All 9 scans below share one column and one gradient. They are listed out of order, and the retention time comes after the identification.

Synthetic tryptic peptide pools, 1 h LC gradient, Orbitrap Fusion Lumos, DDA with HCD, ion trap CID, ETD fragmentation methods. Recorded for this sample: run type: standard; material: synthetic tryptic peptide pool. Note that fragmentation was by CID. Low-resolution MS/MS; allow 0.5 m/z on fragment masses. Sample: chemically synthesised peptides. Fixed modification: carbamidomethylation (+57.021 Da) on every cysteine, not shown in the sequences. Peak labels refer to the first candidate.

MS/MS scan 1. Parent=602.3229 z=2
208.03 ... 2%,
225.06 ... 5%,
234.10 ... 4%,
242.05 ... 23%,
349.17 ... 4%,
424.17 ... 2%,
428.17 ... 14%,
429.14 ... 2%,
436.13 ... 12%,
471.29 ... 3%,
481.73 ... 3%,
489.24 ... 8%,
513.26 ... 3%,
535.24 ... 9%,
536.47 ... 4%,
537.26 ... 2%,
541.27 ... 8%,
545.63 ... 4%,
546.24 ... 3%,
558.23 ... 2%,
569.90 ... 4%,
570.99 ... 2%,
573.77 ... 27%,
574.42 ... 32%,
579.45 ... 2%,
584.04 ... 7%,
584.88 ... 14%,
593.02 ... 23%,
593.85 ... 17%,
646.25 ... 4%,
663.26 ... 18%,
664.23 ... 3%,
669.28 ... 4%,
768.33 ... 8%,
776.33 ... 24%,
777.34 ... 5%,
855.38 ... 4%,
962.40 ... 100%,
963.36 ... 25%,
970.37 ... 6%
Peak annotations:
234.10  y2
349.17  y3
436.13  y4
535.24  y5
663.26  y6
776.33  y7
962.40  y8
481.73  y8++
545.63  y9++
242.05  b2
428.17  b3
541.27  b4
669.28  b5
768.33  b6
855.38  b7
970.37  b8
646.25  y6-NH3
225.06  b2-NH3
513.26  a4
593.02  p-H2O++
429.14  b3 iso1
664.23  y6 iso1
777.34  y7 iso1
963.36  y8 iso1
Best candidate: LQWIQVSDSK [confident]
RT: 36.1 min

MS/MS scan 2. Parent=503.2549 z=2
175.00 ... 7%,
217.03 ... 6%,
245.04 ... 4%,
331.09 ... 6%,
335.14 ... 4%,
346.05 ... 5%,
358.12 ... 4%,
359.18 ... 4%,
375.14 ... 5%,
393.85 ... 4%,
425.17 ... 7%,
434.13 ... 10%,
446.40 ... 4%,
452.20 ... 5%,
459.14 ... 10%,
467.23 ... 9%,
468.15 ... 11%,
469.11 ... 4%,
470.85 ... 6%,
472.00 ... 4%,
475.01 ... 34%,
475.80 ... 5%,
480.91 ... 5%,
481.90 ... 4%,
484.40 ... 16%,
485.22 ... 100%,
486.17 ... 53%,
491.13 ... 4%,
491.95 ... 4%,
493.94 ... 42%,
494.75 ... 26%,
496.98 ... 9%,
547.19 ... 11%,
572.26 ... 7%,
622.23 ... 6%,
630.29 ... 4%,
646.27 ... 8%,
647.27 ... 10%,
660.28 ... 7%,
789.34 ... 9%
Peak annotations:
175.00  y1
335.14  y2
434.13  y3
547.19  y4
660.28  y5
789.34  y6
217.03  b2
346.05  b3
459.14  b4
572.26  b5
493.94  p-H2O++
Best candidate: SEEIIVCR [confident]
RT: 25.4 min

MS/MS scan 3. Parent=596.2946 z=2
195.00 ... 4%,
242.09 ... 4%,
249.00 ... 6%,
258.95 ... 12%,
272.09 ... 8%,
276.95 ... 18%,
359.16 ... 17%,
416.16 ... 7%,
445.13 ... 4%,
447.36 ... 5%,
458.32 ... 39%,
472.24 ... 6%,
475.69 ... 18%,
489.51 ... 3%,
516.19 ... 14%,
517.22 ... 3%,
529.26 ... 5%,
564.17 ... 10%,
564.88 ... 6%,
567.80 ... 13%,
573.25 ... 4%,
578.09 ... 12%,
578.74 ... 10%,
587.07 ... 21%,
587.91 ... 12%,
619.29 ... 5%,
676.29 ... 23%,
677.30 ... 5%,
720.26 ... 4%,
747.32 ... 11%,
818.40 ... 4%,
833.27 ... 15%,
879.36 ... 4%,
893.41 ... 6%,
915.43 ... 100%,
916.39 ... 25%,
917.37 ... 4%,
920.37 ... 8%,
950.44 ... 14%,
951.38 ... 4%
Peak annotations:
272.09  y2
359.16  y3
472.24  y4
619.29  y5
676.29  y6
747.32  y7
818.40  y8
915.43  y9
458.32  y9++
276.95  b2
445.13  b4
516.19  b5
573.25  b6
720.26  b7
833.27  b8
920.37  b9
258.95  b2-H2O
249.00  a2
587.07  p-H2O++
517.22  b5 iso1
677.30  y6 iso1
916.39  y9 iso1
Best candidate: M[Oxidation]EPAAGFLSPR [confident]
RT: 32.8 min

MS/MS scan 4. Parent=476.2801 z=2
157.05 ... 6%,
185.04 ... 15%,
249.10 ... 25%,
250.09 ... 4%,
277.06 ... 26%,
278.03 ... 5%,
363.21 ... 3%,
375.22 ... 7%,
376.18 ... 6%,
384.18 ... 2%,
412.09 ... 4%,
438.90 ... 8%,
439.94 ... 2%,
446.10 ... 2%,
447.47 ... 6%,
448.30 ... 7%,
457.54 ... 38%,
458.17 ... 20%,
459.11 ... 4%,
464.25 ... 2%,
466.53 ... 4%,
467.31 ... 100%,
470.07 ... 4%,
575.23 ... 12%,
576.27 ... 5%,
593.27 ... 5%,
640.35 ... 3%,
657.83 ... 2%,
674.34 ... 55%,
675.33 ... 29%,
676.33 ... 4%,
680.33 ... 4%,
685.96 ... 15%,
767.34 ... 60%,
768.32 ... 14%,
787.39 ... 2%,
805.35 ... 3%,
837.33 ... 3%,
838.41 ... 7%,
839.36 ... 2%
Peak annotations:
680.33  y6
767.34  y7
384.18  y7++
838.41  y8
185.04  b2
805.35  b8
575.23  b6-H2O
787.39  b8-H2O
157.05  a2
467.31  p-H2O++
768.32  y7 iso1
839.36  y8 iso1
Best candidate: IASSFSLVK [confident]
RT: 35.0 min

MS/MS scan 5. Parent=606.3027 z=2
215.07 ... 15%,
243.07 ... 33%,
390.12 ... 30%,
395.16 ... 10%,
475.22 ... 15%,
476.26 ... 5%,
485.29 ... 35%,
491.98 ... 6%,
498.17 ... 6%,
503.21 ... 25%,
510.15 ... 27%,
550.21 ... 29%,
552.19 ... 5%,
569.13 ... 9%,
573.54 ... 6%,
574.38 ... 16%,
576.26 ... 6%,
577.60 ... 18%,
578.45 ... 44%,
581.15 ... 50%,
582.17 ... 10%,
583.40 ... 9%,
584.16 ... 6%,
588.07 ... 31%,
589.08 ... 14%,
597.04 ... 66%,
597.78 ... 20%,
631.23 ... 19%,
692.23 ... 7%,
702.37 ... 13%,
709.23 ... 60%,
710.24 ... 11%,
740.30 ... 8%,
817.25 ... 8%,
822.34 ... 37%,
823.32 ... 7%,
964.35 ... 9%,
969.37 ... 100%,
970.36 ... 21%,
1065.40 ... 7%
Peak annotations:
395.16  y3
510.15  y4
581.15  y5
709.23  y6
822.34  y7
969.37  y8
550.21  y9++
243.07  b2
390.12  b3
503.21  b4
631.23  b5
702.37  b6
817.25  b7
964.35  b8
1065.40  b9
692.23  y6-NH3
215.07  a2
475.22  a4
485.29  y8++ or b4-H2O
597.04  p-H2O++
582.17  y5 iso1
710.24  y6 iso1
823.32  y7 iso1
970.36  y8 iso1
Best candidate: IEFLQADM[Oxidation]TK [confident]
RT: 33.2 min

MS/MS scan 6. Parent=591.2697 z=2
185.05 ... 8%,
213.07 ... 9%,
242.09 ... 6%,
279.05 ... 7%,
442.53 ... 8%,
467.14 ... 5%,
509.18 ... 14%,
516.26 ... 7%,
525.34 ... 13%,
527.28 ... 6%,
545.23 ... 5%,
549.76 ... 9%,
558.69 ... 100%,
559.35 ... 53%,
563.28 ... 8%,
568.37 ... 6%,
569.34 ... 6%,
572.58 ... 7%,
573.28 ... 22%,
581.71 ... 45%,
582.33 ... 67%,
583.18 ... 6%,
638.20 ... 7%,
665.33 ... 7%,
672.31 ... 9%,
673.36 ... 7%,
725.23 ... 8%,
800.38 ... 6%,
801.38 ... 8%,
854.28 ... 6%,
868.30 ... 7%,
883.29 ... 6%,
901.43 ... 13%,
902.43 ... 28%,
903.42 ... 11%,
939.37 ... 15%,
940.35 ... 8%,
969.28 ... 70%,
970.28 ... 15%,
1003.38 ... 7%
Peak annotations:
467.14  y3
725.23  y5
854.28  y6
969.28  y7
213.07  b2
568.37  b5-H2O
185.05  a2
582.33  p-H2O++
970.28  y7 iso1
Best candidate: IVDEEEYER [confident]
RT: 20.9 min

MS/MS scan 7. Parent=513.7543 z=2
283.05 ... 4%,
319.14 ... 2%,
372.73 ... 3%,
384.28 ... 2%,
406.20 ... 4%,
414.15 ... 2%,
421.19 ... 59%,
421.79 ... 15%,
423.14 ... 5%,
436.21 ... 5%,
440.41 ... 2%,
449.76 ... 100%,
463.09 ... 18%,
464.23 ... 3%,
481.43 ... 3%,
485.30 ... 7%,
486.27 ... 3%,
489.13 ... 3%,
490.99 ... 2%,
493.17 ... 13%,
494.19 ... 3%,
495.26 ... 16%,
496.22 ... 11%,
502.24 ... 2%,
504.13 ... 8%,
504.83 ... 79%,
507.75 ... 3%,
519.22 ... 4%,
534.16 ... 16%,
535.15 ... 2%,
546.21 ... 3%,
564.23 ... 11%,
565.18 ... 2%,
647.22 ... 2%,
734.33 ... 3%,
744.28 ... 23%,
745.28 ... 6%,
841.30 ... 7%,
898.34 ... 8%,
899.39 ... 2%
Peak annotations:
319.14  y2
406.20  y3
463.09  y4
534.16  y5
647.22  y6
744.28  y7
372.73  y7++
841.30  y8
421.19  y8++
898.34  y9
449.76  y9++
485.30  y10++
283.05  b4
493.17  b6
564.23  b7
546.21  b7-H2O
504.83  p-H2O++
464.23  y4 iso1
494.19  b6 iso1
535.15  y5 iso1
565.18  b7 iso1
745.28  y7 iso1
899.39  y9 iso1
Best candidate: GAGPPLAGSHY [confident]
RT: 25.0 min

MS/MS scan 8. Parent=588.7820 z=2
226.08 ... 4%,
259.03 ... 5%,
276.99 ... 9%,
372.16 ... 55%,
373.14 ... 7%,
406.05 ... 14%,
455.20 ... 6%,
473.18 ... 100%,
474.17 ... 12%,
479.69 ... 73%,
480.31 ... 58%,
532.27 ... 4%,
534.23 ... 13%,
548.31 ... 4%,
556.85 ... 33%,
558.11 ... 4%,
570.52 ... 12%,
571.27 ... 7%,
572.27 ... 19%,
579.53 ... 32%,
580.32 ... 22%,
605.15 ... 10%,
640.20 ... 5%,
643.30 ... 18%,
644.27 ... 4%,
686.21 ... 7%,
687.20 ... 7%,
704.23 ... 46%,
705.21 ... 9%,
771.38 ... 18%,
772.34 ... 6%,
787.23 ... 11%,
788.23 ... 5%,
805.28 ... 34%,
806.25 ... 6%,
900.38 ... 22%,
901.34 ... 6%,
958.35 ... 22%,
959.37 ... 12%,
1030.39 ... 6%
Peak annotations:
372.16  y3
473.18  y4
572.27  y5
643.30  y6
771.38  y7
900.38  y8
276.99  b2
406.05  b3
534.23  b4
605.15  b5
704.23  b6
805.28  b7
1030.39  b9
455.20  y4-H2O
259.03  b2-H2O
686.21  b6-H2O
787.23  b7-H2O
579.53  p-H2O++
373.14  y3 iso1
474.17  y4 iso1
644.27  y6 iso1
705.21  b6 iso1
772.34  y7 iso1
806.25  b7 iso1
901.34  y8 iso1
Best candidate: M[Oxidation]EEQAVTPQK [confident]
RT: 12.8 min

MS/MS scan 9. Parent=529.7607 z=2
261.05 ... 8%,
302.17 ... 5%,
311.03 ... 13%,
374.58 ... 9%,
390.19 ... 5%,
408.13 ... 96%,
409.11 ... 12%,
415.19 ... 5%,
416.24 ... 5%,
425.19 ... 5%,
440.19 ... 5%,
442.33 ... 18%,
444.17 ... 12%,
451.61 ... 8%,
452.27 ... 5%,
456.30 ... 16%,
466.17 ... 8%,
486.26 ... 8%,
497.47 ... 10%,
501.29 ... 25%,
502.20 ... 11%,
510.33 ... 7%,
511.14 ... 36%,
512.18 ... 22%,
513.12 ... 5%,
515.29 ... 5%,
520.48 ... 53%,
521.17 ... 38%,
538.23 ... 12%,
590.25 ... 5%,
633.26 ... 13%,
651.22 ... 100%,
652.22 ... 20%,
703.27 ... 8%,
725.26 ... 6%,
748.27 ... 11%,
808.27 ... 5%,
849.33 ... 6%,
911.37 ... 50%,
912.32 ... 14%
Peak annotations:
311.03  y2
408.13  y3
521.17  y4
808.27  y7
538.23  b5
651.22  b6
748.27  b7
374.58  b7++
911.37  b8
456.30  b8++
390.19  y3-H2O
633.26  b6-H2O
520.48  p-H2O++
652.22  b6 iso1
912.32  b8 iso1
Best candidate: IHTGELPYE [confident]
RT: 29.4 min